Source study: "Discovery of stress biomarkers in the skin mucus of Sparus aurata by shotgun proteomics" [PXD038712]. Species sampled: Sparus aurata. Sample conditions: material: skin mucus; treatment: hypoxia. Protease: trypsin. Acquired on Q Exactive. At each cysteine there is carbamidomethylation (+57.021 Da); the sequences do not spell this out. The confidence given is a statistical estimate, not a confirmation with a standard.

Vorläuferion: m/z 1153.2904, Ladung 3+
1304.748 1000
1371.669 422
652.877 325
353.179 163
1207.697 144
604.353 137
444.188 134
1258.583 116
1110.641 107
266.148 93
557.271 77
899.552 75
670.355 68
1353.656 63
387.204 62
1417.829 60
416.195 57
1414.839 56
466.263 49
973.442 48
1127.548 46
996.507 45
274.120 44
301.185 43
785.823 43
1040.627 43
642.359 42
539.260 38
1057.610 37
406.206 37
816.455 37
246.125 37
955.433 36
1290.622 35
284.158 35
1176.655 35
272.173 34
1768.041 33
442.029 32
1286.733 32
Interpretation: WLVTGPGGLDMMIPSVCLLIPPPNPLSIGLATK (0.90)
Molecular formula: C159H261N37O42S3 | Calculated mass: 3456.8587 Da | Mass error: -2.7 ppm | Matched intensity: 80% | Bonds covered: 9 of 32 | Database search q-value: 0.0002 | Organism: Sparus aurata
Explained peaks:
ion	m/z
internal CL-CO	246.125
internal PSV-H2O	266.148
a2	272.173
internal CL	274.120
internal PSV	284.158
y3-H2O	301.185
internal CLL	387.204
internal PPPN	406.206
internal PSVC	444.188
internal PSVCL	557.271
y12 2+	604.353
y13 2+	652.877
internal PSVCLL	670.355
y9	899.552
b10	996.507
y11	1110.641
b11	1127.548
y12	1207.697
b12	1258.583
y13-H2O	1286.733
y13	1304.748
b13-H2O	1353.656
b13	1371.669
y14	1417.829